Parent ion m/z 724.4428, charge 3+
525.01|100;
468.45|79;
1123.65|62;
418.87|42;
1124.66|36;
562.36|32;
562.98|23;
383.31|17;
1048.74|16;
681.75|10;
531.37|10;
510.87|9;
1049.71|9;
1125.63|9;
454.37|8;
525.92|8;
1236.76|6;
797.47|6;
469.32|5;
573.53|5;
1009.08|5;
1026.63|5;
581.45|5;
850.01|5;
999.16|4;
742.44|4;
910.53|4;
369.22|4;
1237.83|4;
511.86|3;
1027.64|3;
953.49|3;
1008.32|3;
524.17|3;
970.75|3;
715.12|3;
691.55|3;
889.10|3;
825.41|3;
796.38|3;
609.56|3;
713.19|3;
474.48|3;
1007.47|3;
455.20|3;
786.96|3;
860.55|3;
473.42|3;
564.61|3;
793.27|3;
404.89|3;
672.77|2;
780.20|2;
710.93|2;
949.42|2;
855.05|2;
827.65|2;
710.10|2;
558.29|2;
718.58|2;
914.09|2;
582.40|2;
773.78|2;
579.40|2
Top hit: (tmtpro)-LIPHAVLPPTVDVVALGR, very high, 99%
Mods: a TMTpro tag on the N-terminus | Formula: C95[13C]7H172N24[15N]2O25 | Monoisotopic mass: 2170.3162 Da | Explained intensity: 69% | Protein match: NHS-like protein 3 (NHSL3, Q9P206) | Protein positions: 295-312 | Organism: Homo sapiens | Precursor neutral mass: 2170.307 Da | Order taken from the database: L1-I2, P3-H4, P9-A15
Fragment ions:
b4++	383.31
b5++	418.87
b6++	468.45
b7++	525.01
b2	531.37
y11++	562.36
b15++	914.09
b16++	970.75
b17++	999.16
y10	1026.63
y10 isotope	1027.64
b7	1048.74
b7 isotope	1049.71
y11	1123.65
y11 isotope	1124.66
y12	1236.76
y12 isotope	1237.83

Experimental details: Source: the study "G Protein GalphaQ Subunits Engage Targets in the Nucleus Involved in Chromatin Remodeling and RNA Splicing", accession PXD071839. Sample species: Homo sapiens. Conditions of this sample: strain: HEK293A; material: cells; extract: streptavidin pulldown of biotinylated proteins; multiplexed conditions: Galphaq(Q209L)-TurboID, Galphaq(wild type)-TurboID, TurboID-CaaX control. Cleavage enzyme: trypsin. Data were collected with CID fragmentation on Orbitrap Fusion. Fragments were measured at unit resolution, so match them within 0.5 m/z.